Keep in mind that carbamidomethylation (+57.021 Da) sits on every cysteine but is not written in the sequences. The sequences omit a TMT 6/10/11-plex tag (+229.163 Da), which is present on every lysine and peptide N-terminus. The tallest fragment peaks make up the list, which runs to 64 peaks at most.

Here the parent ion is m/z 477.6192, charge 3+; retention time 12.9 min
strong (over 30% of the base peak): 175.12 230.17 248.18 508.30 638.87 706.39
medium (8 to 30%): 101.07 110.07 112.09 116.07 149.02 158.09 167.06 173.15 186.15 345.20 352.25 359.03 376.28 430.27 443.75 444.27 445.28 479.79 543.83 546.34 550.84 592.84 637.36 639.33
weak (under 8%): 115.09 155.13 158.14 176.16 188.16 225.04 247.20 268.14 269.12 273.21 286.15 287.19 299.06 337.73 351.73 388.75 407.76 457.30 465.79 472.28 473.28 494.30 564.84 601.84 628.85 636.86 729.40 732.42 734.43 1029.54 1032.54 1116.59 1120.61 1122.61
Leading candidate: DKGQAGLQR
Confidence: near certain
Mods: only the fixed ones
Formula: C55[13C]8H109N17[15N]2O18
Precursor error: -3.4 ppm
Explained intensity: 32%
Backbone bonds with an ion: 7 of 8
Residues the ladder does not order: G3-Q4
What each peak is: 101.07 Imm-Q | 112.09 Imm-R-NH3 | 158.09 y1-NH3 | 175.12 y1 | 230.17 tag ion | 286.15 y2-NH3 | 345.20 b1 | 351.73 b2^2 | 444.27 b4^2 | 473.28 y4 | 479.79 b5^2 | 508.30 b6^2 | 543.83 y8^2 | 564.84 b7^2 | 729.40 y7

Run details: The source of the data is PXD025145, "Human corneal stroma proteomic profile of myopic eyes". Source species: Homo sapiens. Cross-sectional case-control study comparing the corneal stroma proteome of eyes with low versus high myopia, using lenticules removed during small incision lenticule extraction surgery. Nine eyes per group were pooled into three mixtures per group, labelled with TMT and analysed together in one multiplex split into fractions; key proteins were validated by PRM. Sample conditions: run type: fraction series; material: corneal stroma tissue (surgical lenticule); clinical group: myopia; tmt channels: low myopia (3 pools) and high myopia (3 pools); fraction: fraction 11. Protease used: trypsin. The fragmentation method was HCD, and the measurements were made on Q Exactive.